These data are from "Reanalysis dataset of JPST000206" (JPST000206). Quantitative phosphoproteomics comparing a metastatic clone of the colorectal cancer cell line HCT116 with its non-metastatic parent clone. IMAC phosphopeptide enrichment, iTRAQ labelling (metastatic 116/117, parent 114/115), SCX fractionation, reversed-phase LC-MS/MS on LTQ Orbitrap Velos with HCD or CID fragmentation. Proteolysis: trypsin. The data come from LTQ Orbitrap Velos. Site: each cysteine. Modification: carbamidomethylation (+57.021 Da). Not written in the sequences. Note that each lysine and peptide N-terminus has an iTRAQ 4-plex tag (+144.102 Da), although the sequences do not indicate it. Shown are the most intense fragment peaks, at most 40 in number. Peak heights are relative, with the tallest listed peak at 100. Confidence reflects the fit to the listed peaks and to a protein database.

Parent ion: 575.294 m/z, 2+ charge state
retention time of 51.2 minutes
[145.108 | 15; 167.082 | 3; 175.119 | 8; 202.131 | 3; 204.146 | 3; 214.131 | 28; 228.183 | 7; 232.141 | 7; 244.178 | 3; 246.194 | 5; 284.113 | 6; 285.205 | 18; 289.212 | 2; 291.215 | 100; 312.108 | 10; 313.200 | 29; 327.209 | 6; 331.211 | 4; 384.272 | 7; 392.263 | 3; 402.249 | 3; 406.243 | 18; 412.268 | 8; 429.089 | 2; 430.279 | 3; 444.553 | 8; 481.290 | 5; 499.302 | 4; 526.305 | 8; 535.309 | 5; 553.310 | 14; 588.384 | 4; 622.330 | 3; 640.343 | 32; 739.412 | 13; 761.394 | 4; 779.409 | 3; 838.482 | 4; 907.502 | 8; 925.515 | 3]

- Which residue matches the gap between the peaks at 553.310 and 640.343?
  The difference is 87.033, which corresponds to serine (S), residue mass 87.032.

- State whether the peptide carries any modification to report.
  Yes, it bears phosphorylation on S1.

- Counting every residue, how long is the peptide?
  It has 7 residues.

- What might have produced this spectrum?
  {"S[Phospho]VVSFDK": 0.99}

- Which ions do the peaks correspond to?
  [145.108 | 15 [whole tag]; 167.082 | 3 [unknown]; 175.119 | 8 [unknown]; 202.131 | 3 [unknown]; 204.146 | 3 [unknown]; 214.131 | 28 [unknown]; 228.183 | 7 [unknown]; 232.141 | 7 [unknown]; 244.178 | 3 [unknown]; 246.194 | 5 [unknown]; 284.113 | 6 [a1]; 285.205 | 18 [unknown]; 289.212 | 2 [unknown]; 291.215 | 100 [y1]; 312.108 | 10 [b1]; 313.200 | 29 [b2-H3PO4]; 327.209 | 6 [unknown]; 331.211 | 4 [unknown]; 384.272 | 7 [unknown]; 392.263 | 3 [unknown]; 402.249 | 3 [unknown]; 406.243 | 18 [y2]; 412.268 | 8 [b3-H3PO4]; 429.089 | 2 [unknown]; 430.279 | 3 [unknown]; 444.553 | 8 [unknown]; 481.290 | 5 [unknown]; 499.302 | 4 [b4-H3PO4]; 526.305 | 8 [p-H3PO4++]; 535.309 | 5 [unknown]; 553.310 | 14 [y3]; 588.384 | 4 [unknown]; 622.330 | 3 [y4-H2O]; 640.343 | 32 [y4]; 739.412 | 13 [y5]; 761.394 | 4 [b6-H3PO4]; 779.409 | 3 [unknown]; 838.482 | 4 [y6]; 907.502 | 8 [unknown]; 925.515 | 3 [unknown]]